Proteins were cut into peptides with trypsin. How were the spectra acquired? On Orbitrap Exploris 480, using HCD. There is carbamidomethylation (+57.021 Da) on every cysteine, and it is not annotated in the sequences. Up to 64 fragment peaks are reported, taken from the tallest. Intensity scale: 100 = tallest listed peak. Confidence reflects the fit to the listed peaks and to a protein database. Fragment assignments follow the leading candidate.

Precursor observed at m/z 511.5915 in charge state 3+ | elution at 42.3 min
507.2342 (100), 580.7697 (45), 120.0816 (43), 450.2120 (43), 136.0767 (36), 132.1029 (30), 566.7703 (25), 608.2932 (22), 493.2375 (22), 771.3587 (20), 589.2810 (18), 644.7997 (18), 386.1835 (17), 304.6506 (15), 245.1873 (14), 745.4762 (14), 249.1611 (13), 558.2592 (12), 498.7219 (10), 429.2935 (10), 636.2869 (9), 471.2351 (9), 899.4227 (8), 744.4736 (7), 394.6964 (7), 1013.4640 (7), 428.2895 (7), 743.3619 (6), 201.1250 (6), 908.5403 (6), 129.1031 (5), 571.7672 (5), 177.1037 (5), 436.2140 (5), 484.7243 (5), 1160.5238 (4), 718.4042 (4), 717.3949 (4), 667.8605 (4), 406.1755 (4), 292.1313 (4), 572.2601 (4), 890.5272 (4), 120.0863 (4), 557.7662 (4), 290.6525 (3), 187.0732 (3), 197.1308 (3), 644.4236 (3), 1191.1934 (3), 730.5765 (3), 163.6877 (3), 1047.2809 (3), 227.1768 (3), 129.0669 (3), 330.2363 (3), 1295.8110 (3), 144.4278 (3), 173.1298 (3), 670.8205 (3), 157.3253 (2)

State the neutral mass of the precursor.
That works out to 1531.753 Da: (m/z − 1.00728) × 3.

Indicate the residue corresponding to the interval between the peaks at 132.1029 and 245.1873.
Between the peaks lies a gap of 113.0844, matching leucine or isoleucine (L/I), for which the residue mass is 113.0841.

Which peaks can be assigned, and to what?
y1 +L at 132.10, y2 +L at 245.19, b5 at 471.24, b6 +H at 608.29, b6²⁺ at 304.65, b7 +Y at 771.36, b7²⁺ at 386.18, b8 +Q at 899.42, b8²⁺ at 450.21, b9 +N at 1013.46, b9²⁺ at 507.23, b10 +F at 1160.52, b10²⁺ at 580.77, b11²⁺ +Q at 644.80, y2-H2O at 227.18, b9-NH3²⁺ at 498.72, b10-H2O²⁺ at 571.77, b10-NH3²⁺ at 572.26, b11-NH3²⁺ at 636.29, a7 at 743.36, internal AG at 129.07, internal GE at 187.07, internal YQ at 292.13, internal YQN at 406.18, Imm-F at 120.08, Imm-Y at 136.08

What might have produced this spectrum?
1) RAGGEHYQNFQLL (secure)

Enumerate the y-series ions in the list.
y1 and y2.

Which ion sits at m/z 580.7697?
That peak, m/z 580.7697, is b10²⁺: the first 10 residues (RAGGEHYQNF), charge 2+.